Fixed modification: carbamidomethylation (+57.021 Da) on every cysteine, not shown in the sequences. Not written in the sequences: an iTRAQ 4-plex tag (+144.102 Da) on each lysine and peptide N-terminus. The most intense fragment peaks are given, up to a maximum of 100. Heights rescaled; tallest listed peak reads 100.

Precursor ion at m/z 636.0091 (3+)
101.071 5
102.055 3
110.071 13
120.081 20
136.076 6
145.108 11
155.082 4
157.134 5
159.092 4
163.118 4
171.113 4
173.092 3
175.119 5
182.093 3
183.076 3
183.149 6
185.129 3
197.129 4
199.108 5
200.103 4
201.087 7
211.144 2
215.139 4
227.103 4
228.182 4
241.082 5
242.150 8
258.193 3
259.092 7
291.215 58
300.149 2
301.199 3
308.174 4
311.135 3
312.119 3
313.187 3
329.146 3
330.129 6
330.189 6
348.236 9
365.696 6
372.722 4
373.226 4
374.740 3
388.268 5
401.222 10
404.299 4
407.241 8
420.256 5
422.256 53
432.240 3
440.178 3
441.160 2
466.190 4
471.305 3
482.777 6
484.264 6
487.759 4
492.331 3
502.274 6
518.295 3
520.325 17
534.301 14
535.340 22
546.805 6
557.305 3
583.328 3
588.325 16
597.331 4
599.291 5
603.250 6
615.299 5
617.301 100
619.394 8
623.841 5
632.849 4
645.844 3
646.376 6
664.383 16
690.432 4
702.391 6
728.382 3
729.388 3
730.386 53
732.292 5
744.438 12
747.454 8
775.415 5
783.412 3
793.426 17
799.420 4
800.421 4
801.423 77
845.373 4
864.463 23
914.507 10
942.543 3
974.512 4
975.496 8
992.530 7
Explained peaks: 291.215 (y1+ +K) | 422.256 (y2+ +M) | 535.340 (y3+ +I) | 664.383 (y4+ +E) | 793.426 (y5+ +E) | 864.463 (y6+ +A) | 992.530 (y7+ +Q) | 330.189 (b2+ +GQ) | 502.274 (b4+ +AT) | 617.301 (b5+ +D) | 730.386 (b6+ +I) | 801.423 (b7+ +A) | 914.507 (b8+ +I) | 646.376 (y4-H2O+) | 775.415 (y5-H2O+) | 974.512 (y7-H2O+) | 975.496 (y7-NH3+) | 487.759 (y7-H2O++) | 484.264 (b4-H2O+) | 599.291 (b5-H2O+) | 783.412 (b7-H2O+) | 702.391 (a6+) | 155.082 (int. AT-H2O) | 157.134 (int. IA-CO) | 173.092 (int. AT) | 183.076 (int. AE-H2O) | 185.129 (int. IA) | 200.103 (int. QA) | 201.087 (int. AE) | 241.082 (int. EE-H2O) | 242.150 (int. IQ) | 259.092 (int. EE) | 311.135 (int. QAE-H2O) | 312.119 (int. AEE-H2O) | 313.187 (int. AIQ) | 329.146 (int. QAE) | 330.129 (int. AEE) | 101.071 (imm Q) | 102.055 (imm E) | 145.108 (cleaved tag)
Ranked matches:
1. GQATDIAIQAEEIMK (prob. 99%)
PTMs: only the fixed ones
Monoisotopic mass: 1905.0121 Da
Backbone bonds with an ion: 12 of 14
Source protein: ATP-dependent Clp protease proteolytic subunit, mitochondrial (Clpp, O88696)
Location: 182-196
Measured neutral mass: 1905.005 Da

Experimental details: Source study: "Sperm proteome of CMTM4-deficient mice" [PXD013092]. Species: Mus musculus. Recorded for this sample: material: sperm; itraq mix: Cmtm4 knockout and wild type. The proteins had been digested by trypsin. Spectrometer: Q Exactive.